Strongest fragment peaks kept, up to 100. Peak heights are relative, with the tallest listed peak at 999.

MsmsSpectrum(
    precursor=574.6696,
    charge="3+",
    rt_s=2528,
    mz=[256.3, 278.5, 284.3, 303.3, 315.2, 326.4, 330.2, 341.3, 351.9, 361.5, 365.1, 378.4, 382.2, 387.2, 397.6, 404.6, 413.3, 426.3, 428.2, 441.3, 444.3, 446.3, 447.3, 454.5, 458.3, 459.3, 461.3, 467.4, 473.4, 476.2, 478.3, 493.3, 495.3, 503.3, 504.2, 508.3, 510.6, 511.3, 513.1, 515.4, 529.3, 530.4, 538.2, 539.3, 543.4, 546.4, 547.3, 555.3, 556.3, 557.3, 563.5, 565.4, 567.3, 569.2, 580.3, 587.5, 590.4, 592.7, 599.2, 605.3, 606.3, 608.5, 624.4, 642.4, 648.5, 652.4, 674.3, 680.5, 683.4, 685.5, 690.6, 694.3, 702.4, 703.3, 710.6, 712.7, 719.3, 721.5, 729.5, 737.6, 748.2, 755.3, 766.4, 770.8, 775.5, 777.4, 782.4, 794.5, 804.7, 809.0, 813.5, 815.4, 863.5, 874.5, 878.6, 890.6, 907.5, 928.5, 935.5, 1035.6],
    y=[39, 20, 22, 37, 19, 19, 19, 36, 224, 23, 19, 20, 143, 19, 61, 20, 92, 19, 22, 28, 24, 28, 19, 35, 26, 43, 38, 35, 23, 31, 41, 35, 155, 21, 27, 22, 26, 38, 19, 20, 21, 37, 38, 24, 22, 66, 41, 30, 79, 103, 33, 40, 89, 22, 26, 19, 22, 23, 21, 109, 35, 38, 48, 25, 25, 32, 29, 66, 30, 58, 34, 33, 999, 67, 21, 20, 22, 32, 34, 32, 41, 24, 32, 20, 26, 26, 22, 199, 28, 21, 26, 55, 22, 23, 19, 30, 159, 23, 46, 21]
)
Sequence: (+57.02)-LLEPGINLIPPFVSR
Match probability: 65%
Close rivals: LLE(+57.02)PGINLIPPFVSR (10%)
Localization is not certain.
Assignments (best match): [(256.3, "a2"), (351.9, "y6 2+"), (413.3, "b3"), (508.3, "y4"), (567.3, "b5"), (605.3, "y5"), (606.3, "y5 M+1"), (680.5, "b6"), (702.4, "y6"), (703.3, "y6 M+1"), (794.5, "b7"), (815.4, "y7"), (907.5, "b8"), (928.5, "y8")]

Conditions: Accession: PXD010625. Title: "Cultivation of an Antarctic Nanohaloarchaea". The sample: run type: fraction series; organism: Candidatus Nanohaloarchaeum antarcticus with Halorubrum lacusprofundi (enrichment co-culture); material: cells (whole cell protein extract); extract: SDS-PAGE gel slice, in-gel trypsin digest; fraction: gel slice below 52 kDa. The digestion used trypsin. The data come from Orbitrap Fusion Lumos. Fragments were measured at unit resolution, so match them within 0.5 m/z.